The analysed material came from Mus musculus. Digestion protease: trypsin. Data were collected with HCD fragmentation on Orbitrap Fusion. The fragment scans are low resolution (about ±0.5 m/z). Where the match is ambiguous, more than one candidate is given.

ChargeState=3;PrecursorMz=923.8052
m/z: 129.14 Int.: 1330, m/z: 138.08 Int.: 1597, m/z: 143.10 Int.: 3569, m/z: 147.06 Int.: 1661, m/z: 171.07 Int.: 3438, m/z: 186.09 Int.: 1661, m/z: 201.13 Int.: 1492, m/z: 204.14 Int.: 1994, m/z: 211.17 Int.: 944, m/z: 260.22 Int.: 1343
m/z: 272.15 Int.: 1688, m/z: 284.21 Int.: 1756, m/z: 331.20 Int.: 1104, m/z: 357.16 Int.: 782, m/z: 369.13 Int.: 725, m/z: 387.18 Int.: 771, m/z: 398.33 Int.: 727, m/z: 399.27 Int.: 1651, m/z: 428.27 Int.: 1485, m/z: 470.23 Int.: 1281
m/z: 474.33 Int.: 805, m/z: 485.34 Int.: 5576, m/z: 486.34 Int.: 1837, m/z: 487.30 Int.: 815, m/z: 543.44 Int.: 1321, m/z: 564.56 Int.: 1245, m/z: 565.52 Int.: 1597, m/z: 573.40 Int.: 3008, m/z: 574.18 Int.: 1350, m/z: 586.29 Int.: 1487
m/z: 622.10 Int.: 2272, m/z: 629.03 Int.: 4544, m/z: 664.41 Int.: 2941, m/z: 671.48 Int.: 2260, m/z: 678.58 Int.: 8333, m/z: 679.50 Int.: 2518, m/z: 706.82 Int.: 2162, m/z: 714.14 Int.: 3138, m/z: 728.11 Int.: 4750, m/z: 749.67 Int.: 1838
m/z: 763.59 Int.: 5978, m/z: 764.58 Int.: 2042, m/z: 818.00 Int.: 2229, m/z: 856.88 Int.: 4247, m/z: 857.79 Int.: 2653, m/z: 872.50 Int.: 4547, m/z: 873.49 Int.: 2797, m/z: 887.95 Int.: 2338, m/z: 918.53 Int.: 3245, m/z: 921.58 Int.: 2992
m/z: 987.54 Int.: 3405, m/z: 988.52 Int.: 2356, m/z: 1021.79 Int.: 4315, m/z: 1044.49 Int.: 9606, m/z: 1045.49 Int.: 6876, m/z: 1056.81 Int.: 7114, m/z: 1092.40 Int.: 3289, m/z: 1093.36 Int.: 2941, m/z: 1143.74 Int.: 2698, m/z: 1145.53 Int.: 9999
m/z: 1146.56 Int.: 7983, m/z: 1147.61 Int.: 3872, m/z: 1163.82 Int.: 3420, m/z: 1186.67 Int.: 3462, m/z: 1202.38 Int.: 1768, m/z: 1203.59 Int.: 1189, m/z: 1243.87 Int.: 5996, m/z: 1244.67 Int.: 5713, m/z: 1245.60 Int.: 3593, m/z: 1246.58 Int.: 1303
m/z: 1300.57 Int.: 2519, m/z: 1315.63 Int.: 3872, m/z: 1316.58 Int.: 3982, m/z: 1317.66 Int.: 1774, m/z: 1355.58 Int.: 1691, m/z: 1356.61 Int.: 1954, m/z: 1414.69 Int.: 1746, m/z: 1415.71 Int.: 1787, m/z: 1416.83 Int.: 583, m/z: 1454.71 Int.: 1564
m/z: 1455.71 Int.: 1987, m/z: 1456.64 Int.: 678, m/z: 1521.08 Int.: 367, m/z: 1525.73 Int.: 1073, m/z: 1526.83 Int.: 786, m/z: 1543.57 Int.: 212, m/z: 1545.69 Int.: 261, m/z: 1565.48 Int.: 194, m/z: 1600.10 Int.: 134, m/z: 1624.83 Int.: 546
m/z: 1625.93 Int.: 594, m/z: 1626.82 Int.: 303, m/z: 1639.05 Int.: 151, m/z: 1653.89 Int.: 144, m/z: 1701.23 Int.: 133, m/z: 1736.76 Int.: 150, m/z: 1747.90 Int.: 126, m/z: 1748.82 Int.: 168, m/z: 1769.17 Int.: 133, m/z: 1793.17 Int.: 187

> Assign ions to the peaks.
y1 +K 147.06 | y2 +L 260.22 | y3 +A 331.20 | y4 +P 428.27 | y5 +G 485.34 | y9 872.50 | y10 +D 987.54 | y11 +G 1044.49 | y12 +T 1145.53 | y12 2+ 573.40 | y13 +V 1244.67 | y14 +A 1315.63 | y15 +V 1414.69 | y21 2+ 1056.81 | y22 2+ +A 1092.40 | y25 2+ +DST 1243.87 | y26 2+ +I 1300.57 | y27 2+ +I 1356.61 | b2 +GI 171.07 | b3 +I 284.21 | b4 +D 399.27 | b12 2+ 629.03 | b13 +V 1355.58 | b13 2+ 678.58 | b14 +V 1454.71 | b14 2+ 728.11 | b15 +A 1525.73 | b15 2+ 763.59 | b16 +V 1624.83 | y1-H2O 129.14 | a2 143.10 | y9 isotope 873.49 | y10 isotope 988.52 | y11 isotope 1045.49 | y12 isotope 1146.56 | y13 isotope 1245.60 | y14 isotope 1316.58 | y15 isotope 1415.71 | b15 isotope 1526.83 | b16 isotope 1625.93

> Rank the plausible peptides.
GIIDSTAGEQRQVVAVTGDGTNDGPALK [firm]

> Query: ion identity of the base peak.
Identity of m/z 1145.53: y12 - the last 12 residues (TGDGTNDGPALK), charge 1+.

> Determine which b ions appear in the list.
b2, b3, b4, b12, b13, b14, b15 and b16.

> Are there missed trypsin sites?
Total missed: 1 (after R11).

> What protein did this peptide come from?
Plasma membrane calcium-transporting ATPase 4 (Atp2b4, Q6Q477), residues 768 to 795.